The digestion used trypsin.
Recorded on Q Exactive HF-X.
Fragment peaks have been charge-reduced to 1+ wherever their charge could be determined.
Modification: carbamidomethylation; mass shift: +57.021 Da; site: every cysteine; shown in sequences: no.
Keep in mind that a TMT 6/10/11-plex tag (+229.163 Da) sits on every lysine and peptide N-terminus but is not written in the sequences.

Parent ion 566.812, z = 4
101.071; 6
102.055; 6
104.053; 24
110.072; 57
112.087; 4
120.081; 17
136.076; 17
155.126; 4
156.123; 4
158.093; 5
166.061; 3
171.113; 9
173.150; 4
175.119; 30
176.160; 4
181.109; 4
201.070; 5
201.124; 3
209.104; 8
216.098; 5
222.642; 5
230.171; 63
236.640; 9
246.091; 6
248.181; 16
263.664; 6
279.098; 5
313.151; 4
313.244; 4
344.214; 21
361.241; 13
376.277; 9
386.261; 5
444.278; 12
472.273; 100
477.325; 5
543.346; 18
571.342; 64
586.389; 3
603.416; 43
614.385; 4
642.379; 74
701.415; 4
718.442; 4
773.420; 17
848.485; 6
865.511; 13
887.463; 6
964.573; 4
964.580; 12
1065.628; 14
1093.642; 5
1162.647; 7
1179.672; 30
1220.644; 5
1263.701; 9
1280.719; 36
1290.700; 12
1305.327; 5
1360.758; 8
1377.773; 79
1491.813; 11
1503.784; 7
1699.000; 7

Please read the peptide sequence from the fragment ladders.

A neutral mass of 2263.219 Da follows from the precursor at m/z 566.812 with charge 4+.

The y ions, taken from the C-terminus, build up from water plus a proton (19.018):
y1 175.119: +156.101 = R
y3 603.416: +428.297 = a gap that could be A + K(+229.16)
y4 718.442: +115.026 = D
y5 865.511: +147.069 = F
y6 964.580: +99.069 = V
y7 1065.628: +101.048 = T
y8 1179.672: +114.044 = N
y9 1280.719: +101.047 = T
y10 1377.773: +97.054 = P
y11 1491.813: +114.040 = N
Subtracting the last y ion from MH+: 772.41 = a stretch of undetermined residues

The b ions, taken from the N-terminus, build up from a proton (1.007):
b1 344.214: +343.207 = N with the terminal +229.16
b2 472.273: +128.059 = Q
b3 571.342: +99.069 = V
b4 642.379: +71.037 = A
b5 773.420: +131.041 = M
b6 887.463: +114.043 = N

Reading, N- to C-terminus: NQVAMNPTNTVFD[gap 428.297]R (unresolved stretches are given as masses).

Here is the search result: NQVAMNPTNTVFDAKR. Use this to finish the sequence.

428.297 Da is AK(+229.16), whose residues add up to 428.295.
Whole peptide: calculated 2263.215 Da, measured 2263.219.

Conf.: confident
Interpreted peaks:
b2: 472.273
y10: 1377.773
b4: 642.379
b3: 571.342
whole tag: 230.171
y3: 603.416
y9: 1280.719
y1: 175.119
y8: 1179.672
immonium M: 104.053
b1: 344.214
a3: 543.346
b5: 773.420
immonium F: 120.081
y7: 1065.628
y5: 865.511
y6: 964.580
a2: 444.278
y11: 1491.813
y9-NH3: 1263.701
int VA: 171.113
y10-NH3: 1360.758
y8-NH3: 1162.647
b6: 887.463
int MN: 246.091
immonium Q: 101.071
y5-NH3: 848.485
int TN: 216.098
y1-NH3: 158.093
a4: 614.385
y4-NH3: 701.415
immonium R-NH3: 112.087
int NPT: 313.151
y4: 718.442
int TV: 201.124
y3-NH3: 586.389